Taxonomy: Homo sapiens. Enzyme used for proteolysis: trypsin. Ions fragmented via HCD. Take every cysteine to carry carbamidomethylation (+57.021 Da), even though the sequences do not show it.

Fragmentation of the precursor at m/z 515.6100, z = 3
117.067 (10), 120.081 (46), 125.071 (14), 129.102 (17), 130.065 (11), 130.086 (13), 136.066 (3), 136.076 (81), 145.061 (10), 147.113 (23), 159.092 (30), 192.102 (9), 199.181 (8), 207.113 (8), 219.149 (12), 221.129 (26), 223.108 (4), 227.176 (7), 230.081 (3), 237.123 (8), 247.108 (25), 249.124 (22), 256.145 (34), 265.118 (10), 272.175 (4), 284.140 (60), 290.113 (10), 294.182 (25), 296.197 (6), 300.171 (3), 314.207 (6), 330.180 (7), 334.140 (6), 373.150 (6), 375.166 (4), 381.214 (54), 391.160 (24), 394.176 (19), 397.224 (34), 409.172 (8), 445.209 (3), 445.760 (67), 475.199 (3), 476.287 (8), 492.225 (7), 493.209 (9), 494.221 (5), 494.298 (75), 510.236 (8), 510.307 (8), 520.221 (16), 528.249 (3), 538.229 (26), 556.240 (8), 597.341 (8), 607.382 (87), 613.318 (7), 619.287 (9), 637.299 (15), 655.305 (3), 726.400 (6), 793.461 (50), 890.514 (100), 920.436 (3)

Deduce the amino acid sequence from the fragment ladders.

Precursor record: m/z 515.6100 | charge 3+ | neutral mass 1543.808 Da.

Starting from water plus a proton (19.018), the y series reads from the C-terminus:
y1 147.113: +128.095 = K
y2 294.182: +147.069 = F
y3 381.214: +87.032 = S
y4 494.298: +113.084 = L/I
y5 607.382: +113.084 = L/I
y6 793.461: +186.079 = W
y7 890.514: +97.053 = P
Step from the last y ion to MH+: 654.30 = a stretch that the mass alone does not identify

b-ion ladder, read starting at the N-terminus, from a single proton (1.007):
b2 145.061: +144.054 = possibly G + S
b4 409.172: +264.111 = possibly T + Y
b5 556.240: +147.068 = F
b6 655.305: +99.065 = V

What the steps support is {144.054}{264.111}FVPWLLSFK; they leave the rest open. L = Leu or Ile.

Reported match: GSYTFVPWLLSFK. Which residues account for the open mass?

- GS: calculated 144.053, observed 144.054
- YT: calculated 264.111, observed 264.111
Total: 1543.808 Da calculated, 1543.808 Da from the precursor.

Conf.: 99%
Fragment matches:
y1: 147.11
y2: 294.18
y3: 381.21
y4: 494.30
y5: 607.38
y6: 793.46
y7: 890.51
y7++: 445.76
b2: 145.06
b4: 409.17
b5: 556.24
b6: 655.31
y1-H2O: 129.10
y1-NH3: 130.09
y4-H2O: 476.29
b3-H2O: 290.11
b4-H2O: 391.16
b5-H2O: 538.23
b6-H2O: 637.30
b8-H2O: 920.44
a2: 117.07
a5: 528.25
internal-LL-CO: 199.18
internal-TF-CO: 221.13
internal-LL: 227.18
internal-YT-CO: 237.12
internal-YT-H2O: 247.11
internal-TF: 249.12
internal-PW-CO: 256.15
internal-YT: 265.12
internal-WL-CO: 272.18
internal-PW: 284.14
internal-LLS-H2O: 296.20
internal-WL: 300.17
internal-LLS: 314.21
internal-PWL: 397.22
internal-PWLL: 510.31
internal-PWLLS: 597.34
Imm-F: 120.08
Imm-Y: 136.08
Imm-W: 159.09